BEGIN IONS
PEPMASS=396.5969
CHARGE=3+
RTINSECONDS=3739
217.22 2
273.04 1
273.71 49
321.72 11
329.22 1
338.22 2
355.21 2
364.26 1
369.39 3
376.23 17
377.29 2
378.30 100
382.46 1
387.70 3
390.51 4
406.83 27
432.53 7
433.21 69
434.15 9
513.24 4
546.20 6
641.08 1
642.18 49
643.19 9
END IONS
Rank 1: (tmt)-LGIEIGK(tmt)
Match probability: 0.45
Could also be: (tmt)-LGLELGK(tmt), probability 0.45
Leucine and isoleucine cannot be told apart here.
Precursor neutral mass: 1186.769 Da
What each peak is, assuming the first:
mz,ion
217.22,y2²⁺
273.71,y3²⁺
321.72,b4²⁺
369.39,b5-H2O²⁺
376.23,y1
377.29,y1 13C
378.30,b5²⁺
390.51,prec-H2O³⁺
406.83,b6²⁺
433.21,y2
434.15,y2 13C
513.24,b3
546.20,y3
642.18,b4
643.19,b4 13C

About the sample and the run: The sample was prepared from Mus musculus. Protein cleavage by trypsin. Fragmentation = CID. Fragment m/z values are accurate only to about 0.5.